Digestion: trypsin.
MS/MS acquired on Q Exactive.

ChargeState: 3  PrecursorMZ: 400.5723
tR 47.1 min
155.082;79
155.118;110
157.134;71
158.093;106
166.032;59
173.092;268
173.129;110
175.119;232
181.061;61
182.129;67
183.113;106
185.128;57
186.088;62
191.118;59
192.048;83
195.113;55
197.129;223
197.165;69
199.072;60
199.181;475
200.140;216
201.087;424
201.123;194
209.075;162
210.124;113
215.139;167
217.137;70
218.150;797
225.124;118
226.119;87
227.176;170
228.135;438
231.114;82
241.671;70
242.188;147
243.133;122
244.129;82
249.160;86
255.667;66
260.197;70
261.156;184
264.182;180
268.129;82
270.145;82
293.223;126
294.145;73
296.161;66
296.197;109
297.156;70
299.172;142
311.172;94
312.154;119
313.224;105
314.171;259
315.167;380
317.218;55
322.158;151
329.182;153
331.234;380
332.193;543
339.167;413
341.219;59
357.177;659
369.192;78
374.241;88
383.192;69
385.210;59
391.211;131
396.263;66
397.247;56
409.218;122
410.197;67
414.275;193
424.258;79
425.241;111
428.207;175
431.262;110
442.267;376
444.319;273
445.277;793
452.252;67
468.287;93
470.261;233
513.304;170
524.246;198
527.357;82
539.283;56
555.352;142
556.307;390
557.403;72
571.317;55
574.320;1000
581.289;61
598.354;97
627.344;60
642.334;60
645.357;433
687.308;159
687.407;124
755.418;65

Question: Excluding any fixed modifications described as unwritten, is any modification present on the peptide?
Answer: None to report.

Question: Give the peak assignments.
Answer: 175.119 [y1]; 185.128 [b2]; 314.171 [b3]; 442.267 [b4]; 555.352 [b5]; 513.304 [b10^2]; 158.093 [y1-NH3]; 296.161 [b3-H2O]; 424.258 [b4-H2O]; 425.241 [b4-NH3]; 157.134 [a2]; 414.275 [a4]; 527.357 [a5]

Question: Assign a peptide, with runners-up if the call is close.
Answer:
  IAEKLAEKAAR (90%)

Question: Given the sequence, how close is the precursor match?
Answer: The calculated m/z equals 400.5751; accordingly, the error equals -6.9 ppm.

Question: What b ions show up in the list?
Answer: b2, b3, b4, b5 and b10.

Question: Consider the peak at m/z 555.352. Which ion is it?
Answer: m/z 555.352 is b5: the first 5 residues (IAEKL), charge 1+.

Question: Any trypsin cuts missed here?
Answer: The sequence shows 2: after K4 and K8.